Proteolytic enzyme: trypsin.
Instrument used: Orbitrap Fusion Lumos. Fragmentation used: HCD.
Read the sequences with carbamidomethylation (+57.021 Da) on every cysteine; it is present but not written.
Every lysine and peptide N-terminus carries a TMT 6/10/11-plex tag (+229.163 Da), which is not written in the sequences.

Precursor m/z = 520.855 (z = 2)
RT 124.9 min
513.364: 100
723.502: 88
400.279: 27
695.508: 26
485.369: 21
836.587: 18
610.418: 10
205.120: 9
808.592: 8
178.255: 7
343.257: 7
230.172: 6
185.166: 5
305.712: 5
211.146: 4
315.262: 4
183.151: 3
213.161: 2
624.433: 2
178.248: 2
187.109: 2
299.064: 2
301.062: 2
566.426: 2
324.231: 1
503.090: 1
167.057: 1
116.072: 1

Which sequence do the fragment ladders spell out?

Precursor m/z = 520.855, charge = 2+, neutral mass = 1039.695 Da.

Start at 1.007 (a proton) and follow the b series from the N-terminus:
b1 343.257: +342.250 = L/I with the terminal +229.16
b2 400.279: +57.022 = G
b3 513.364: +113.085 = L/I
b4 610.418: +97.054 = P
b5 723.502: +113.084 = L/I
b6 836.587: +113.085 = L/I
Gap between the last b ion and the whole peptide (MH+, less water): 186.11 = maybe S + V; order not shown

Result: LGLPLL<186.11>, incomplete where a mass is shown. L = Leu or Ile.

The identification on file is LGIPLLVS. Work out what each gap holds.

Gap 186.11 -> VS (186.100)
Its calculated mass is 1039.684 Da, and the precursor gives 1039.695.

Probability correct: 0.99
Annotated peaks: 183.151 internal IP-CO | 185.166 internal LV-CO | 187.109 y2-H2O | 205.120 y2 | 211.146 internal IP | 213.161 internal LV | 230.172 whole tag | 315.262 a1 | 324.231 internal IPL | 343.257 b1 | 400.279 b2 | 485.369 a3 | 513.364 b3 | 610.418 b4 | 695.508 a5 | 723.502 b5 | 808.592 a6 | 836.587 b6